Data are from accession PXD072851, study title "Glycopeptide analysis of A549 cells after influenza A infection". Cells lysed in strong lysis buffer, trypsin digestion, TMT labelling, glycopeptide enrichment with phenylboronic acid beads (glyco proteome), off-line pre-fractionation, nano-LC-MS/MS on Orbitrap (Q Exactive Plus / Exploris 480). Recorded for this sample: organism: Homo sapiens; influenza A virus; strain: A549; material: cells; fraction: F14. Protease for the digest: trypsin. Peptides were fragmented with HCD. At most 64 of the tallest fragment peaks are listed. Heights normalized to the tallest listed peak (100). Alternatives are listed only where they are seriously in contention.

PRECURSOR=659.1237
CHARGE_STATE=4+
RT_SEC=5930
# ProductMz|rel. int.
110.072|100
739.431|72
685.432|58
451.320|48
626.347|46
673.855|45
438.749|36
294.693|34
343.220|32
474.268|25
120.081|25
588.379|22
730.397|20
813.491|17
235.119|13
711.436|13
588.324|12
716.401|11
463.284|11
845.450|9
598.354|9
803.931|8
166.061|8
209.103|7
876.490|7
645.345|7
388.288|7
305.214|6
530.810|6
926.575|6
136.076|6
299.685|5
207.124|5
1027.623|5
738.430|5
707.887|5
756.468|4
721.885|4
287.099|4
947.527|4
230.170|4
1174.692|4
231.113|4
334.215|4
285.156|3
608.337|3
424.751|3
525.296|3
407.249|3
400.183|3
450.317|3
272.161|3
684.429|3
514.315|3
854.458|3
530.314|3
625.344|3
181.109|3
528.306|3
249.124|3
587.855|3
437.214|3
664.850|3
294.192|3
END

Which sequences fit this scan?
[+304.2071]-GTYIHALDNGLFTLGAPHK[+304.2071]
Probability correct: 0.99

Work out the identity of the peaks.
451.320 -> y1, 588.379 -> y2, 294.693 -> y2++, 685.432 -> y3, 343.220 -> y3++, 756.468 -> y4, 813.491 -> y5, 407.249 -> y5++, 926.575 -> y6, 1027.623 -> y7, 514.315 -> y7++, 1174.692 -> y8, 525.296 -> y12+++, 463.284 -> b2, 626.347 -> b3, 739.431 -> b4, 876.490 -> b5, 438.749 -> b5++, 947.527 -> b6, 474.268 -> b6++, 530.810 -> b7++, 588.324 -> b8++, 645.345 -> b9++, 673.855 -> b10++, 730.397 -> b11++, 803.931 -> b12++, 854.458 -> b13++, 608.337 -> b3-H2O, 664.850 -> b10-H2O++, 721.885 -> b11-NH3++, 845.450 -> b13-H2O++, 598.354 -> a3, 711.436 -> a4, 181.109 -> HA-CO internal, 207.124 -> PH-CO internal, 209.103 -> HA internal, 231.113 -> FT-H2O internal, 235.119 -> PH internal, 249.124 -> FT internal, 272.161 -> TLG internal, 285.156 -> NGL internal, 287.099 -> DNG internal, 400.183 -> LDNG internal, 437.214 -> HALD internal, 110.072 -> immonium H, 120.081 -> immonium F, 136.076 -> immonium Y, 305.214 -> cleaved tag

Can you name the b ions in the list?
b2, b3, b4, b5, b6, b7, b8, b9, b10, b11, b12 and b13.